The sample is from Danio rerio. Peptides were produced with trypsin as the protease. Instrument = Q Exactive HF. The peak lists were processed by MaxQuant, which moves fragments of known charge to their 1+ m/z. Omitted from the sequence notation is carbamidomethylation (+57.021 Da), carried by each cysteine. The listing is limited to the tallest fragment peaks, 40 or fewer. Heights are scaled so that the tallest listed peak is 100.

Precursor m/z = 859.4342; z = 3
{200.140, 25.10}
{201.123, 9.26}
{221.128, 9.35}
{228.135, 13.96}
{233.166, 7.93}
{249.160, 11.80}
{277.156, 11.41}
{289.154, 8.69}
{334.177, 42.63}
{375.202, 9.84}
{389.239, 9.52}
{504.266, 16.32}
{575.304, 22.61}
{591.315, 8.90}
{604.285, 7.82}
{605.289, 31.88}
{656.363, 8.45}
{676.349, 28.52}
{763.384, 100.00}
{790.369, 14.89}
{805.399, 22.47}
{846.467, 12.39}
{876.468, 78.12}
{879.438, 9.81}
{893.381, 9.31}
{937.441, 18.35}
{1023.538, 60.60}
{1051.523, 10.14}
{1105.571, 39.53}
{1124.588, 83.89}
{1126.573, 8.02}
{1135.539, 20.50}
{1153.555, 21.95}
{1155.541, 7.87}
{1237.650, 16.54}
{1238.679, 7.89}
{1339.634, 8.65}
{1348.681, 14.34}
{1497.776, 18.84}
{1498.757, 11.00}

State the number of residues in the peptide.
It contains 23 residues.

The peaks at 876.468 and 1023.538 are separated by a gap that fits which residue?
The residue matching the gap of 147.070 is phenylalanine (F), residue mass 147.068.

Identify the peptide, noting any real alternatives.
GIYLSDQFSAAWLTFISTADLEK 99%

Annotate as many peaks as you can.
| m/z | ion |
|---|---|
| 763.38 | y(7) |
| 1124.59 | y(10) |
| 876.47 | y(8) |
| 1023.54 | y(9) |
| 334.18 | b(3) |
| 676.35 | y(6) |
| 575.30 | y(5) |
| 1153.56 | b(11) |
| 1135.54 | b(11)-H2O |
| 504.27 | y(4) |
| 249.16 | int. IY-CO |
| 277.16 | int. IY |
| 389.24 | y(3) |
| 201.12 | int. LS |
| 1339.63 | b(12) |

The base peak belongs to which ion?
The ion at m/z 763.384 is y(7), corresponding to the last 7 residues (STADLEK), charge 1+.